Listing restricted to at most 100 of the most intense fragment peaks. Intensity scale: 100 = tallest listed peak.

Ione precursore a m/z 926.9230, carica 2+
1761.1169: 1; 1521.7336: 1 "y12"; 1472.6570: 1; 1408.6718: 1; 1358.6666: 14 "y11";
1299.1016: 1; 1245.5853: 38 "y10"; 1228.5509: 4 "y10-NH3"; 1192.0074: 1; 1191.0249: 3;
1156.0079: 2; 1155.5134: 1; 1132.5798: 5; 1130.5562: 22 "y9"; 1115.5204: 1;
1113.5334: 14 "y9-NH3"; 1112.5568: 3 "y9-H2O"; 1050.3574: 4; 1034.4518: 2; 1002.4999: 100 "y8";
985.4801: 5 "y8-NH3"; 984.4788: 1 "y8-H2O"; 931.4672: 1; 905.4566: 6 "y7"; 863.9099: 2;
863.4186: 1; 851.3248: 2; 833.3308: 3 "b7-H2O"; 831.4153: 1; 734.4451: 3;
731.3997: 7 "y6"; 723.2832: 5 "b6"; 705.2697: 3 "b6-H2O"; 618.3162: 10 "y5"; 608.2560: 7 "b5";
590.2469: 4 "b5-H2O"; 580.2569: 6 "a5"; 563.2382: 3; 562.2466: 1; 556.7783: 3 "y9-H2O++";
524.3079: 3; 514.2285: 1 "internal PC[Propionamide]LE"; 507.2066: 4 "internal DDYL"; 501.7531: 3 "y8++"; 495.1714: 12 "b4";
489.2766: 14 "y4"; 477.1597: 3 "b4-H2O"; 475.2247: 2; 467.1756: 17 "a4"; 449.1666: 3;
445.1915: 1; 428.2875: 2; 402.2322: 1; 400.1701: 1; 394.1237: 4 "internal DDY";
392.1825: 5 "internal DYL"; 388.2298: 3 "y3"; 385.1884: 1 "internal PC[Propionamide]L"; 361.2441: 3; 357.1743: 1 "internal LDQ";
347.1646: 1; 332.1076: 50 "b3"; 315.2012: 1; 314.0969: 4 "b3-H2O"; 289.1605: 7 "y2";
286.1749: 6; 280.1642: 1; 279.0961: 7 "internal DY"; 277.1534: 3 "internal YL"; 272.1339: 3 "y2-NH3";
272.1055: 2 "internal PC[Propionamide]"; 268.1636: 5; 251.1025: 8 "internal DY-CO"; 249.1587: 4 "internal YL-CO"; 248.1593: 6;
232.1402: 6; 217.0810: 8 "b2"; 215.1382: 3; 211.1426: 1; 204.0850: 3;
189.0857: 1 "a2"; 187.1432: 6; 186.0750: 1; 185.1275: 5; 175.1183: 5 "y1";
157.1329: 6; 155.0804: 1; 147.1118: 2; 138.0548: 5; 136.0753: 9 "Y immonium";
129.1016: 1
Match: TDDYLDQPC[Propionamide]LETVNR [0.99]
Modifications: propionamide on C9
Molecular formula: C77H121N21O30S
Calculated monoisotopic mass: 1851.8309 Da
Mass error: +0.3 ppm
Backbone bonds with an ion: 13 of 14
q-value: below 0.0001
Source protein: Rab GDP dissociation inhibitor alpha (GDI1, P31150)
Residues: 194-208
Organism: Homo sapiens

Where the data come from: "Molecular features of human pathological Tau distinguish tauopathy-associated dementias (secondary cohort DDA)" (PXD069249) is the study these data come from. Derived from Homo sapiens. The sample: material: brain tissue, Brodmann area 39; extract: sarkosyl-insoluble fraction; clinical group: corticobasal degeneration. Proteins were digested with trypsin. Spectra were recorded on Q Exactive HF using HCD fragmentation.